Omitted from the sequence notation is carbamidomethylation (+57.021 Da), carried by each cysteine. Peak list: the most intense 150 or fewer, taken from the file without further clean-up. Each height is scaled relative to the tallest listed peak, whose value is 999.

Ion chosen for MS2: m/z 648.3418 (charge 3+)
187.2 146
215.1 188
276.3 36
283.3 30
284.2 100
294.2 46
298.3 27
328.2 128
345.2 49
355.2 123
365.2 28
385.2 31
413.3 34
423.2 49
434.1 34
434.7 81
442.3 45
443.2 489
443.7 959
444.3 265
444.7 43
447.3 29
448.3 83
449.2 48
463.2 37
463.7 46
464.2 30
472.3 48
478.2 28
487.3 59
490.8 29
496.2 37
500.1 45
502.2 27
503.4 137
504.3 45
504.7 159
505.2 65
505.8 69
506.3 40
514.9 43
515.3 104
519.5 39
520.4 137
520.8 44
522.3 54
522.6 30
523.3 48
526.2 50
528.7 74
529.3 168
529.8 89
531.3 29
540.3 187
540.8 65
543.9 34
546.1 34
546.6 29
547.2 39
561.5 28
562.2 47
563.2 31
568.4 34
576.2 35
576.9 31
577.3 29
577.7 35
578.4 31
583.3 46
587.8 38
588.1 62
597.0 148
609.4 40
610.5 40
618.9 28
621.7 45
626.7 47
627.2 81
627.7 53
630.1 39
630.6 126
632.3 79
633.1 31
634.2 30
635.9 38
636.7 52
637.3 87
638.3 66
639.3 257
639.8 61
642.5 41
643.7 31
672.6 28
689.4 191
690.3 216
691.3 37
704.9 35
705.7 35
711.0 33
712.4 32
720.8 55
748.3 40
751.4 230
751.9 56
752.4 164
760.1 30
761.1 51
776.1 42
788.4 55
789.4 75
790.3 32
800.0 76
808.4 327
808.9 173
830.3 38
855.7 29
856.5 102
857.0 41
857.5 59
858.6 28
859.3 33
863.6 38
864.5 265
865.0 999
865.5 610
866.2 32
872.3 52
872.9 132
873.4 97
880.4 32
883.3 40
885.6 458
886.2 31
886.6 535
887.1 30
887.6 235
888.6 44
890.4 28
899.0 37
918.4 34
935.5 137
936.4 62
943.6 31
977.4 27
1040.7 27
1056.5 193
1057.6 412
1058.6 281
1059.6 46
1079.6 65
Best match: TLIITHSNQALNDVFEK 99%
PTMs: none
Formula: C86H139N23O28
Mass error: -6.4 ppm
Intensity explained: 22%
Bond coverage: 8 of 16
Source protein: Intron-binding protein aquarius (AB1Y20_013823, A0AB34IEC0)
Protein's organism: Prymnesium parvum
Residues the ladder does not order: T1-L2, I4-N8, V14-K17
Fragment matches: 187.2 a2, 215.1 b2, 328.2 b3, 504.7 b9^2, 522.3 y4, 540.3 b10^2, 597.0 b11^2, 637.3 y5, 751.4 y6, 808.4 y14^2, 864.5 y7, 865.0 y15^2, 880.4 b8, 935.5 y8, 936.4 y8+i, 1079.6 b10

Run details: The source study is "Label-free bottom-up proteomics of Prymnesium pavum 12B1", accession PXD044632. Source species: Prymnesium parvum. Proteolysis was carried out with trypsin. Instrument and fragmentation method: Orbitrap Fusion, CID. Fragment masses are of low resolution, good to about 0.5 m/z.